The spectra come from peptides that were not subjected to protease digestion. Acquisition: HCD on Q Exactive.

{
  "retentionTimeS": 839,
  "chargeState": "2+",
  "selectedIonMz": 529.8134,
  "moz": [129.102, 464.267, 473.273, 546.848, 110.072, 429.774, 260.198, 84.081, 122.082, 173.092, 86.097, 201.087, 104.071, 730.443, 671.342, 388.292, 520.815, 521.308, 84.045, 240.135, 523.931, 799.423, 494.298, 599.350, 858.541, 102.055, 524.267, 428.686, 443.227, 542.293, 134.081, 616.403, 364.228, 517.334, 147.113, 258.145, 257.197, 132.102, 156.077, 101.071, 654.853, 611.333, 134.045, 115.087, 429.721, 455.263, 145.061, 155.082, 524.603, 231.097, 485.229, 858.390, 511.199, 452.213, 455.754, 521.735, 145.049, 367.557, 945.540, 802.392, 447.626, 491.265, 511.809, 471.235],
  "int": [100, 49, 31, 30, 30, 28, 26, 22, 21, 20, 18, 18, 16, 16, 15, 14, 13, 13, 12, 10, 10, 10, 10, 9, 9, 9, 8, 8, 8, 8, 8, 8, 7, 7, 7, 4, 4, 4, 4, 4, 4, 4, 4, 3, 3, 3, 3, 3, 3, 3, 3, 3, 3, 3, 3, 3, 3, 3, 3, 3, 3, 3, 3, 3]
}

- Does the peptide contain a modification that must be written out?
  None.

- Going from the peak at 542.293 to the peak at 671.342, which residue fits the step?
  The observed gap, 129.049, agrees with the residue mass of glutamate (E), 129.043.

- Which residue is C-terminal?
  L/I (leucine or isoleucine).

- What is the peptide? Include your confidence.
  AEKNVEKKI [very strong, 99%]

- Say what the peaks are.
  y(1) 132.102, y(2) 260.198, y(3) 388.292, y(4) 517.334, y(5) 616.403, y(6) 730.443, y(7) 858.541, y(7)^2 429.774, y(8)^2 494.298, b(2) 201.087, b(4) 443.227, b(5) 542.293, b(6) 671.342, b(7) 799.423, b(8)^2 464.267, b(8)-H2O^2 455.263, b(8)-NH3^2 455.754, a(2) 173.092, internal EK-H2O 240.135, internal KK 257.197, internal EK 258.145, imm(E-H2O) 84.045, imm(K-NH3) 84.081, imm(L/I) 86.097, imm(E) 102.055

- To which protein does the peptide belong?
  Large ribosomal subunit protein uL13 (RPL13A, P40429), residues 181 to 189.

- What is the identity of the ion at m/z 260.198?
  m/z 260.198, ion y(2), the last 2 residues (KI), charge 1+.

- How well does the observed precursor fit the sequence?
  Using the theoretical m/z of 529.8139, one obtains an error of -0.9 ppm.